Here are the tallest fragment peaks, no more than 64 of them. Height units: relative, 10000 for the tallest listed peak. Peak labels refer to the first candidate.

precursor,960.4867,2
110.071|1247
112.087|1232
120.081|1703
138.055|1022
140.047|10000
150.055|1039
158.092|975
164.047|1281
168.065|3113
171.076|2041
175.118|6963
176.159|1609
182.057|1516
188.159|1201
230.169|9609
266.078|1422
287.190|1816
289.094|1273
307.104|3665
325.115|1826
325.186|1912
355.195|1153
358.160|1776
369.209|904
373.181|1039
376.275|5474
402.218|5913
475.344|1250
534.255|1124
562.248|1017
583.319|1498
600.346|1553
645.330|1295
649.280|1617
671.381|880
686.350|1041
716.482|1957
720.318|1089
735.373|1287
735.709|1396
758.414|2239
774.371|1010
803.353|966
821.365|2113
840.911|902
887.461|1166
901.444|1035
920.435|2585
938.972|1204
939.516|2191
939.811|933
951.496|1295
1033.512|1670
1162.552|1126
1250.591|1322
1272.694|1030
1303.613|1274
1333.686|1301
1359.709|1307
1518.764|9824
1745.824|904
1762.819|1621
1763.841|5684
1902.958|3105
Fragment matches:
y14 1518.764
intact tag 230.169
y1 175.118
b2 402.218
b7 920.435
y7 758.414
b6 821.365
int(PLN) 325.186
b1 287.190
b8 1033.512
b4 649.280
y5 600.346
y5-NH3 583.319
immonium R-NH3 112.087
y8 887.461
b9 1162.552
a3 534.255
b5 720.318
y3-NH3 373.181
b3 562.248
y1-NH3 158.092
b6-H2O 803.353
int(SAPL) 369.209
y6 671.381
Call: [+229.1629]-GDC[+57.0215]SATVLESAPLNTR 99%
Molecular formula: C76[13C]4H135N22[15N]O29S | Monoisotopic mass: 1918.9621 Da | Precursor mass error: -1.7 ppm | Intensity explained: 44% | Protein: Hedgehog protein (A9UIA7) | Location: 677-692 | Taxon: Nematostella vectensis | Order taken from the database: P12-T15

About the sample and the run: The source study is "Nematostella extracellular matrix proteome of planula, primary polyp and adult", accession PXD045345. The specimen is from Nematostella vectensis. Sample details: material: decellularized mesoglea (extracellular matrix). Proteolysis was carried out with trypsin. MS instrument: Q Exactive.